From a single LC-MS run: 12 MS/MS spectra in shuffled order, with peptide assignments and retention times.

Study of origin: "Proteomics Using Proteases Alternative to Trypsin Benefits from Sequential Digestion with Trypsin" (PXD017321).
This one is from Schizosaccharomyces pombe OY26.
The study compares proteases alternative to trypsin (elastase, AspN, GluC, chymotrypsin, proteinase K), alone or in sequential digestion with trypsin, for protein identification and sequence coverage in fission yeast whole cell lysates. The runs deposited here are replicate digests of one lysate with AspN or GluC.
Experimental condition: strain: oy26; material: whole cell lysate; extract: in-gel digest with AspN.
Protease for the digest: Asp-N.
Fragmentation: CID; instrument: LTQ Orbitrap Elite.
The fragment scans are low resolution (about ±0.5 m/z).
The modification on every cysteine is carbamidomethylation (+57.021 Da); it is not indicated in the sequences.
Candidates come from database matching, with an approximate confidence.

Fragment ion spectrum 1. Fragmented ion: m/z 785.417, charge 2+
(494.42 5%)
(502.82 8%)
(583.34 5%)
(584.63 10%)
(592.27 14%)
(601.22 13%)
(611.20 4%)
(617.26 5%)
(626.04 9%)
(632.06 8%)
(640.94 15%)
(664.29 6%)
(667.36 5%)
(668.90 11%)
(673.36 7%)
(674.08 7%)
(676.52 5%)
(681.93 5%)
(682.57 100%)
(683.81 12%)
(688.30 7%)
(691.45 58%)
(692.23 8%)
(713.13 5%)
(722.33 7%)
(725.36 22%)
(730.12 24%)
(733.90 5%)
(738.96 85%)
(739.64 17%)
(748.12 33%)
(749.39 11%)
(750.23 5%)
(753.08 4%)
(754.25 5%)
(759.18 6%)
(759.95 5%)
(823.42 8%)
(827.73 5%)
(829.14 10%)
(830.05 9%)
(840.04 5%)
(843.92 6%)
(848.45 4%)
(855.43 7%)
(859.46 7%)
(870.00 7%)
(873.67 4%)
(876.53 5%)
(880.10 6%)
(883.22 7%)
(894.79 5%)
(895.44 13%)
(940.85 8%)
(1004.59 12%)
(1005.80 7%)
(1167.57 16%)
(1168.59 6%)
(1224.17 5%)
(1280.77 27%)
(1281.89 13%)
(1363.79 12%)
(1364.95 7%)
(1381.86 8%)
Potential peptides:
1) DSVFNLATRYLTIG (secure, 99%)
Peak assignments:
y(6): 722.33
y(7): 823.42
b(6): 676.52
b(8): 848.45
b(9): 1004.59
b(9)++: 502.82
b(10): 1167.57
b(10)++: 584.63
b(11): 1280.77
b(11)++: 640.94
b(12): 1381.86
b(12)++: 691.45
b(13)++: 748.12
y(8)-H2O: 876.53
y(11)-H2O++: 626.04
b(12)-H2O: 1363.79
b(12)-H2O++: 682.57
b(13)-H2O++: 738.96
b(10) isotope: 1168.59
b(11) isotope: 1281.89
b(12)-H2O isotope: 1364.95
tR = 119.9 min

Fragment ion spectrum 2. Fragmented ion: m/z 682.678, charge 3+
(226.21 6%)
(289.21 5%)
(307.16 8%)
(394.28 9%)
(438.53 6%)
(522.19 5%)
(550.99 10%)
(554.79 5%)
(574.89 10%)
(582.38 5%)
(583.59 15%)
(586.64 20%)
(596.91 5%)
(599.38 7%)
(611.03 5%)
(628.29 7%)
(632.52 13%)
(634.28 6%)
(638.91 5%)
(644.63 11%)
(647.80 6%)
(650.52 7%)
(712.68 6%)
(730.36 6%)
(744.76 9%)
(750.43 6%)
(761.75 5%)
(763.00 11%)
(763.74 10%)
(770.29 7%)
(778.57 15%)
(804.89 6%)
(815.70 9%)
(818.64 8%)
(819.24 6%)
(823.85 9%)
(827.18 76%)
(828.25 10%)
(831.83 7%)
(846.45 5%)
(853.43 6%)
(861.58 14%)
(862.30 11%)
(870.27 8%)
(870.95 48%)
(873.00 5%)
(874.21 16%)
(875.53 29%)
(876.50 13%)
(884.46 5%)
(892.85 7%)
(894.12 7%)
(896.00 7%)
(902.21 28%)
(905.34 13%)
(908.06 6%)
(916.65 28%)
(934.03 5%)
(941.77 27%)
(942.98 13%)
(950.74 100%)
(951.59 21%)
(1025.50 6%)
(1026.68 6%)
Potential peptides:
1) DKLNKLYPKYNFQSCQ (secure, 99%)
Peak assignments:
y(2): 307.16
y(3): 394.28
y(4): 522.19
y(9)++: 586.64
y(14)++: 902.21
y(15)+++: 644.63
b(5): 599.38
b(7): 875.53
b(9)++: 550.99
b(10)++: 632.52
b(12)++: 763.00
b(13)++: 827.18
b(14)++: 870.95
b(15)++: 950.74
b(2)-H2O: 226.21
b(5)-NH3: 582.38
b(14)-H2O++: 861.58
b(7) isotope: 876.50
tR = 63.5 min

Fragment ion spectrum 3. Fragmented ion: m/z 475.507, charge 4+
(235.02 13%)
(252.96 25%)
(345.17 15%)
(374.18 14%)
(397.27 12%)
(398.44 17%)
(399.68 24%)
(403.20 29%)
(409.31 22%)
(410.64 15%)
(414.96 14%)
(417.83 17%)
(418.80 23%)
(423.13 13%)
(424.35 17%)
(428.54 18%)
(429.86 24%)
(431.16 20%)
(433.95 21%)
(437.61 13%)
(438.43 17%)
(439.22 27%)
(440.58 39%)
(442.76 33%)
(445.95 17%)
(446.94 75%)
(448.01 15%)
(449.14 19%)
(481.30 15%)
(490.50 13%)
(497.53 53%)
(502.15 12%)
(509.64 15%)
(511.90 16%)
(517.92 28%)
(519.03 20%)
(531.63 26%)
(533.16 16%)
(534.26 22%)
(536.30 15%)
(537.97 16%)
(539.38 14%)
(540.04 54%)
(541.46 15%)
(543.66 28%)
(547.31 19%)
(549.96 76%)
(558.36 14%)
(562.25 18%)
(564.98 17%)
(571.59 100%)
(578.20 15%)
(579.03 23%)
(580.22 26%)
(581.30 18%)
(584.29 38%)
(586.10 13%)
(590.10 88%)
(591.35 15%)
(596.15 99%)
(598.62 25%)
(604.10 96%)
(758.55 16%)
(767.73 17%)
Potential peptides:
1) DHLDVIKYQRQENKL (secure, 99%)
Peak assignments:
y(3): 374.18
y(8)++: 540.04
y(9)++: 604.10
y(10)+++: 440.58
y(12)++: 767.73
y(13)+++: 549.96
b(2): 252.96
b(4): 481.30
b(5): 580.22
b(14)+++: 590.10
b(5)-H2O: 562.25
tR = 55.4 min

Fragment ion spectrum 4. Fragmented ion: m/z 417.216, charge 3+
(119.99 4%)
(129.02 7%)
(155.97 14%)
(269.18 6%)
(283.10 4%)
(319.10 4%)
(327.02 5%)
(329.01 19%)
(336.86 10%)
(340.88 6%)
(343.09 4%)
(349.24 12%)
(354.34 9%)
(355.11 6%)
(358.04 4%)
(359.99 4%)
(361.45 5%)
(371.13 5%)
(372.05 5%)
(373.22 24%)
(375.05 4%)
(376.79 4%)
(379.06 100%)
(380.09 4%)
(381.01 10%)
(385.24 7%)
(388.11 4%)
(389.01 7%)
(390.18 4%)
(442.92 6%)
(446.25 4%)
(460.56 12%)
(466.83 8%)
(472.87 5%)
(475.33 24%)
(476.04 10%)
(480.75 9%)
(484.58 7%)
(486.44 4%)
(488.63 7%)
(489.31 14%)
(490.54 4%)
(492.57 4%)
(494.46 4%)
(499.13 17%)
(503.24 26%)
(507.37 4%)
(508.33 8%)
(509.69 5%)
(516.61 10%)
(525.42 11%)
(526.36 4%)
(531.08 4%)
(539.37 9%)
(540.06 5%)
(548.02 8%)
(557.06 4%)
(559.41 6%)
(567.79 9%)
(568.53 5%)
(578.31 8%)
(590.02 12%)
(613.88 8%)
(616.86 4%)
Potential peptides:
1) DGKYNFQKLH (secure, 99%)
Peak assignments:
y(1): 155.97
y(2): 269.18
y(4): 525.42
y(5)++: 336.86
y(7)++: 475.33
y(9)++: 567.79
y(9)+++: 379.06
b(5): 578.31
y(4)-NH3: 508.33
y(4) isotope: 526.36
tR = 45.6 min

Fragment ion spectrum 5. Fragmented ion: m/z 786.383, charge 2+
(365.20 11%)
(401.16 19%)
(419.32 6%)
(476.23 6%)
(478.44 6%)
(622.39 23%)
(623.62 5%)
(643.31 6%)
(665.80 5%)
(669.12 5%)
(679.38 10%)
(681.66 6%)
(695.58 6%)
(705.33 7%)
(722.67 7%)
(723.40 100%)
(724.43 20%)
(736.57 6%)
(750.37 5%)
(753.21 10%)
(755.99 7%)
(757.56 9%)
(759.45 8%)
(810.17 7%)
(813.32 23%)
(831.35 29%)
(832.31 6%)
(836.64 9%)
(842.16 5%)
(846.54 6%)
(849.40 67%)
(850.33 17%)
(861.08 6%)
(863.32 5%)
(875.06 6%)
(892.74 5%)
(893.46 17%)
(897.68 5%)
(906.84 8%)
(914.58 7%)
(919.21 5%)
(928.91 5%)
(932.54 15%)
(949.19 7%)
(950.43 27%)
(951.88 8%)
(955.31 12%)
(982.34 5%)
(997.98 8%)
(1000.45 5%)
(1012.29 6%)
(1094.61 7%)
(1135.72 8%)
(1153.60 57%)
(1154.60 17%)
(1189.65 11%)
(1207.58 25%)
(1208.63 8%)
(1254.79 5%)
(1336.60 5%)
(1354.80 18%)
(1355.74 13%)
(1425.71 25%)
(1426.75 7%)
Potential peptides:
1) DTTTPYGLTGSIFAQ (secure, 99%)
Peak assignments:
y(3): 365.20
y(6): 622.39
y(7): 723.40
y(8): 836.64
y(9): 893.46
y(11): 1153.60
y(12): 1254.79
y(13): 1355.74
b(4): 419.32
b(6): 679.38
b(8): 849.40
b(9): 950.43
b(11): 1094.61
b(12): 1207.58
b(13): 1354.80
b(14): 1425.71
y(7)-H2O: 705.33
b(4)-H2O: 401.16
b(8)-H2O: 831.35
b(9)-H2O: 932.54
b(12)-H2O: 1189.65
b(13)-H2O: 1336.60
y(7) isotope: 724.43
b(8)-H2O isotope: 832.31
b(8) isotope: 850.33
y(11) isotope: 1154.60
b(12) isotope: 1208.63
b(14) isotope: 1426.75
tR = 114.2 min

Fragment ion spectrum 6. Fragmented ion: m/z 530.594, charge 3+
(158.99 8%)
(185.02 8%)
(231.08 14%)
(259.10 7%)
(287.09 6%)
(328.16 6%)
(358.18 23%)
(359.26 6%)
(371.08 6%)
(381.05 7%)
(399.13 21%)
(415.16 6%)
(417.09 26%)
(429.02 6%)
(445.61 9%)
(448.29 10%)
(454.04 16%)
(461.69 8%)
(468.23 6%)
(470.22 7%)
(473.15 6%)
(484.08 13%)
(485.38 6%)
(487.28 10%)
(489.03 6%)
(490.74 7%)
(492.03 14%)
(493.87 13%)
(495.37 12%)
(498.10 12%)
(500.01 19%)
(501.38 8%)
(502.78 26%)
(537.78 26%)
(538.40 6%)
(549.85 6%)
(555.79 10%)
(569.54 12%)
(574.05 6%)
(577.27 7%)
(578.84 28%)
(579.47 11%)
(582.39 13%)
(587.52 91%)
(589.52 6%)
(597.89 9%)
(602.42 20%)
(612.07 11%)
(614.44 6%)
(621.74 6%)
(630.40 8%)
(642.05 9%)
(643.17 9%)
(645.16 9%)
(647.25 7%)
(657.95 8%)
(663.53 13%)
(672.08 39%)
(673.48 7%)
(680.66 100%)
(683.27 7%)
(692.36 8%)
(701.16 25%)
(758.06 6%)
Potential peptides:
1) DDWVAIRNKSSQNG (secure, 99%)
Peak assignments:
y(5): 492.03
y(8)++: 445.61
y(10)++: 537.78
y(11)++: 587.52
y(12)++: 680.66
b(2): 231.08
b(3): 417.09
b(9)++: 549.85
b(12)++: 701.16
b(13)++: 758.06
b(3)-H2O: 399.13
b(4)-H2O: 498.10
imm. W: 158.99
tR = 55.2 min

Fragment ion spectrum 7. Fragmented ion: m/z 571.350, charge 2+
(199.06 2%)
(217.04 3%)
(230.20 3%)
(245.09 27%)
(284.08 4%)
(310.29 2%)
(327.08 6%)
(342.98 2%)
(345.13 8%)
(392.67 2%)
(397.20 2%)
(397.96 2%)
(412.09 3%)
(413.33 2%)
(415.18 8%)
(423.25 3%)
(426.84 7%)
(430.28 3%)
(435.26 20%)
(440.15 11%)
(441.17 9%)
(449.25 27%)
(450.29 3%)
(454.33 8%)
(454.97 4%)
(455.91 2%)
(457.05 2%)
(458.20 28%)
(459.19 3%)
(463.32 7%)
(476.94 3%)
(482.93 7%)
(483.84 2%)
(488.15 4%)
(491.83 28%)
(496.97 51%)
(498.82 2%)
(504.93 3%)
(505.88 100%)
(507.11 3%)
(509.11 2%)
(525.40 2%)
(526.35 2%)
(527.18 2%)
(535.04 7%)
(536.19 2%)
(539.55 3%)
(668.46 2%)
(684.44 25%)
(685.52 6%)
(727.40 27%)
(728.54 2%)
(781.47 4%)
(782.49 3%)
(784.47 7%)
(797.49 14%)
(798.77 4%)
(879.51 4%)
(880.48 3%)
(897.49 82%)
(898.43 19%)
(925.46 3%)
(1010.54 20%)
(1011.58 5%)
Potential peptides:
1) DTQLIRGLLL (secure, 99%)
Peak assignments:
y(2): 245.09
y(4): 415.18
y(6): 684.44
y(7): 797.49
y(8)++: 463.32
b(2): 217.04
b(3): 345.13
b(4): 458.20
b(6): 727.40
b(7): 784.47
b(8): 897.49
b(8)++: 449.25
b(9): 1010.54
b(9)++: 505.88
y(4)-H2O: 397.20
b(2)-H2O: 199.06
b(3)-H2O: 327.08
b(4)-H2O: 440.15
b(8)-H2O: 879.51
b(9)-H2O++: 496.97
a(4): 430.28
b(4) isotope: 459.19
y(6) isotope: 685.52
b(6) isotope: 728.54
b(8) isotope: 898.43
b(9) isotope: 1011.58
tR = 106.6 min

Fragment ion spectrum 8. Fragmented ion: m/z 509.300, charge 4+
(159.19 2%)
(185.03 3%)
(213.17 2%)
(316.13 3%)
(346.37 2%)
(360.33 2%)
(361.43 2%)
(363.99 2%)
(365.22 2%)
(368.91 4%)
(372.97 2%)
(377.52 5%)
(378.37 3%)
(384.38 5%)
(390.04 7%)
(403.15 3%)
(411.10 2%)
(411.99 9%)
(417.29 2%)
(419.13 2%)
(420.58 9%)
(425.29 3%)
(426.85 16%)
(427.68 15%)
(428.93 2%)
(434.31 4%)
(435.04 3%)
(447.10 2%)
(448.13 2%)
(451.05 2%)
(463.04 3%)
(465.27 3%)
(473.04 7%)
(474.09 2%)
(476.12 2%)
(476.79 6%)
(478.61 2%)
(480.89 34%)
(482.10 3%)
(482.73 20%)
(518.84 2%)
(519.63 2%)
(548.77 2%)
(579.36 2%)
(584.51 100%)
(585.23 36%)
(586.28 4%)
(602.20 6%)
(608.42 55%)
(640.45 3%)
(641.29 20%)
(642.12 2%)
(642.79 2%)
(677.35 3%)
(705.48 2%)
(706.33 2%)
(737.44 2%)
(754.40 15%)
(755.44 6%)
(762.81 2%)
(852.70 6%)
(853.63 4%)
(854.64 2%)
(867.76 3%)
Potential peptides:
1) DPAKVNELWEPILRKLL (secure, 99%)
Peak assignments:
y(7): 852.70
y(7)++: 426.85
y(9)++: 584.51
y(10)++: 641.29
b(4): 411.99
b(7): 754.40
b(8)++: 434.31
a(2): 185.03
y(8)-NH3++ or y(8)-H2O++: 482.73
y(15)+++ or b(6)-NH3: 608.42
y(7) isotope: 853.63
tR = 111.2 min

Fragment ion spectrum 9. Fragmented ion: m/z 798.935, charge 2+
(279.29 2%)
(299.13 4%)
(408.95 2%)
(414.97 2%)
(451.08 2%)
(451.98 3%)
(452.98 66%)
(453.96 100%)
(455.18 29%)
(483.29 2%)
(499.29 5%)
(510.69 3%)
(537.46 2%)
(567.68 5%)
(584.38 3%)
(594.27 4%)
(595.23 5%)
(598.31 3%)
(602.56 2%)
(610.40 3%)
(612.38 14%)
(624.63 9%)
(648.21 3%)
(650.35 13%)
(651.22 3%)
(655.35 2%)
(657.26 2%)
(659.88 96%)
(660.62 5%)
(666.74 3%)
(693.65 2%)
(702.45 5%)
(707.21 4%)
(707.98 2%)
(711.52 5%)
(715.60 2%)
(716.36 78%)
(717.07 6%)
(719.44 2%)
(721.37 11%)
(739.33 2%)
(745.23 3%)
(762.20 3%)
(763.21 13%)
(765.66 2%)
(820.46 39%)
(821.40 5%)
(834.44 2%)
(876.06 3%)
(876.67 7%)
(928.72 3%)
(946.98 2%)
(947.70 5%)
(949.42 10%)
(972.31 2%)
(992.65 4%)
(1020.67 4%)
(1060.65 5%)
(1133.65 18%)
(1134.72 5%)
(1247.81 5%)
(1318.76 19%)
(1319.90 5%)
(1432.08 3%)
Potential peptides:
1) DPNPLLAVEALNAIF (probable, 95%)
Peak assignments:
y(2): 279.29
y(10): 1060.65
b(6): 650.35
b(7): 721.37
b(8): 820.46
b(9): 949.42
b(10): 1020.67
b(11): 1133.65
b(12): 1247.81
b(13): 1318.76
a(3): 299.13
a(10): 992.65
b(6) isotope: 651.22
b(8) isotope: 821.40
b(11) isotope: 1134.72
b(13) isotope: 1319.90
tR = 133.8 min

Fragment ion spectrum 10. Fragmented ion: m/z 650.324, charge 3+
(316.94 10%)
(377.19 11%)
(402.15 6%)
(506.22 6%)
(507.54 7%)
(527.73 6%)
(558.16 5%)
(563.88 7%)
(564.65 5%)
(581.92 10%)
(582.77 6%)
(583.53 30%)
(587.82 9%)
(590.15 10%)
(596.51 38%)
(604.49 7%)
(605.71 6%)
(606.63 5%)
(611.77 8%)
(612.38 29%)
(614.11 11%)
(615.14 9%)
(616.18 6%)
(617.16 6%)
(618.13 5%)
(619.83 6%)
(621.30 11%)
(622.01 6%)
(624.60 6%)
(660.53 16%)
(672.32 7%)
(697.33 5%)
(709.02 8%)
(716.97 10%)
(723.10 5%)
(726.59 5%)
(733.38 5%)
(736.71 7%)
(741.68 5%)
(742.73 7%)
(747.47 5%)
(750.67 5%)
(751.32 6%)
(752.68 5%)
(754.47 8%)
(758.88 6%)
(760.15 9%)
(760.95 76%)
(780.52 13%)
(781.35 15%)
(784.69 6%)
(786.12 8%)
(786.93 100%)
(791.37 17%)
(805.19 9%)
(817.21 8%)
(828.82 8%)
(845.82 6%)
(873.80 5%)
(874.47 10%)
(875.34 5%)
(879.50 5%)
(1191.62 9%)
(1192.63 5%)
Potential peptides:
1) DSGGISIKPSQNMKEMRA (secure, 99%)
Peak assignments:
y(3): 377.19
y(4): 506.22
y(7): 879.50
y(10): 1191.62
y(10)++: 596.51
y(11)++: 660.53
y(12)++: 716.97
y(13)++: 760.15
y(14)++: 817.21
b(4): 316.94
b(15)++: 786.93
b(7)-H2O or y(17)+++: 612.38
y(10) isotope: 1192.63
tR = 58.1 min

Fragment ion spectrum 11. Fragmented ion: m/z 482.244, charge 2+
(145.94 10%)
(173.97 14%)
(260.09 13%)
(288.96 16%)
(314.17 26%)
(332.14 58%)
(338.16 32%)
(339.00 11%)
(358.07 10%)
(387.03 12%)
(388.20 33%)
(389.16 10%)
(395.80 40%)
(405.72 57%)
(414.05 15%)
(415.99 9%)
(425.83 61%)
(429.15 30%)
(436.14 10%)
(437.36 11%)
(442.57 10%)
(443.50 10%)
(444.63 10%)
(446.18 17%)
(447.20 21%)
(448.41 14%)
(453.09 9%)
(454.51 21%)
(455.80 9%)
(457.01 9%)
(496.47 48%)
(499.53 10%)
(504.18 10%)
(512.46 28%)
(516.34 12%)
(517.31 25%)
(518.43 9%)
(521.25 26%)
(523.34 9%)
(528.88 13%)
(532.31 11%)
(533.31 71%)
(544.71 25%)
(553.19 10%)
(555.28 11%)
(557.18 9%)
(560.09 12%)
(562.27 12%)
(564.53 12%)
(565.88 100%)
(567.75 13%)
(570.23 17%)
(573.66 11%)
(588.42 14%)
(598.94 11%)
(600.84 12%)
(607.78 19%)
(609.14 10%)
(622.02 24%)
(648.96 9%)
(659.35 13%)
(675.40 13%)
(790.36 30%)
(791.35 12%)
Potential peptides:
1) (ac)-MDSAEKKL (secure, 99%)
Peak assignments:
y(2): 260.09
y(3): 388.20
y(4): 517.31
y(5): 588.42
y(6): 675.40
y(6)++: 338.16
y(7): 790.36
y(7)++: 395.80
b(1): 173.97
b(2): 288.96
b(3)-H2O: 358.07
a(1): 145.94
y(3) isotope: 389.16
y(4) isotope: 518.43
y(7) isotope: 791.35
tR = 56.3 min

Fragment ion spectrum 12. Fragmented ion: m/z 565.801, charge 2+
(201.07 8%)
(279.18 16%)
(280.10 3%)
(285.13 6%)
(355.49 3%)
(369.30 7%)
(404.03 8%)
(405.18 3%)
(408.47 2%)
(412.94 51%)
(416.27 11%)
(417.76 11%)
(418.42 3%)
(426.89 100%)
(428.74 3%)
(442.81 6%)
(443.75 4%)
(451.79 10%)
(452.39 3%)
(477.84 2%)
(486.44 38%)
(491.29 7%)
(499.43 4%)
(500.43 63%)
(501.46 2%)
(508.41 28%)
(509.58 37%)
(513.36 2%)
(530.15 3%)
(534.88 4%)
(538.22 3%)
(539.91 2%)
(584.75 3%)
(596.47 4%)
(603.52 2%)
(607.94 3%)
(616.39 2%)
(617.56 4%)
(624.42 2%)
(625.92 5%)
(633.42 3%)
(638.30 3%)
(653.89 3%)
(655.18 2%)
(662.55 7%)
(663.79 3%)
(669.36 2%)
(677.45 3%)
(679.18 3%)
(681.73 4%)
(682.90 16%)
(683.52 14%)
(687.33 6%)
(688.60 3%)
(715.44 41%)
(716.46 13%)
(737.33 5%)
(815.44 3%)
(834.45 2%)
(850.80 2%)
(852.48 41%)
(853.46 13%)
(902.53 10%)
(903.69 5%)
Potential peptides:
1) DLSSRGVHFL (secure, 99%)
Peak assignments:
y(2): 279.18
y(3): 416.27
y(7): 815.44
y(8): 902.53
y(8)++: 451.79
y(9)++: 508.41
b(6): 616.39
b(7): 715.44
b(8): 852.48
b(8)++: 426.89
b(9)++: 500.43
b(8)-H2O: 834.45
b(8)-H2O++: 417.76
a(2): 201.07
b(7) isotope: 716.46
b(8) isotope: 853.46
y(8) isotope: 903.69
tR = 72.1 min